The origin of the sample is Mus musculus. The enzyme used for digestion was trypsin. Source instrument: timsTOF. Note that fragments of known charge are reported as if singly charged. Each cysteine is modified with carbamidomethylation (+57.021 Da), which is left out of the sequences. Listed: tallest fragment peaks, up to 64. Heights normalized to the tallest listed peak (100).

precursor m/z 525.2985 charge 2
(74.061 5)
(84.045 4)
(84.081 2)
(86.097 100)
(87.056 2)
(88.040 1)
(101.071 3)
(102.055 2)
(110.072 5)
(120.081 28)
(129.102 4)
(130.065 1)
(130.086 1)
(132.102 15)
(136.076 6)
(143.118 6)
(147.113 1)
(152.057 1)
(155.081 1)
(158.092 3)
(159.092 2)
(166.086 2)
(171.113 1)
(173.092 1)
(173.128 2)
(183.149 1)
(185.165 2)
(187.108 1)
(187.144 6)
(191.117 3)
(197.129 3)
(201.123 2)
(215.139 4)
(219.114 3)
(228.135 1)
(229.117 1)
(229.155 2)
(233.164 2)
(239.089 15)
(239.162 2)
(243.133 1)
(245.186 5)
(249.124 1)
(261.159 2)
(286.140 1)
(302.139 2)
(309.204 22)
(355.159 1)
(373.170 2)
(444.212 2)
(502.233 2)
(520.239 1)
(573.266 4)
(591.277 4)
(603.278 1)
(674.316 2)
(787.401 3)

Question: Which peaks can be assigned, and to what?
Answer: 74.061 -> T immonium, 84.045 -> E-H2O immonium, 86.097 -> L/I immonium, 102.055 -> E immonium, 120.081 -> F immonium, 132.102 -> y1, 155.081 -> int AT-H2O, 173.092 -> int AT, 187.144 -> int IT-CO, 191.117 -> a2, 197.129 -> int IT-H2O, 215.139 -> int IT, 219.114 -> b2, 245.186 -> y2, 373.170 -> int ATEA, 502.233 -> b5-H2O, 520.239 -> b5, 573.266 -> b6-H2O, 591.277 -> b6, 787.401 -> b8-H2O

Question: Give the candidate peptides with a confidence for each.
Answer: FATEAAITIL (high)

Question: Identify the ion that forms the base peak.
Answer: The ion at m/z 86.097 is L/I immonium, corresponding to the immonium ion of leucine or isoleucine.

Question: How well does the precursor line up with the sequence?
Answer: Calc. m/z 525.2975, error +1.9 ppm.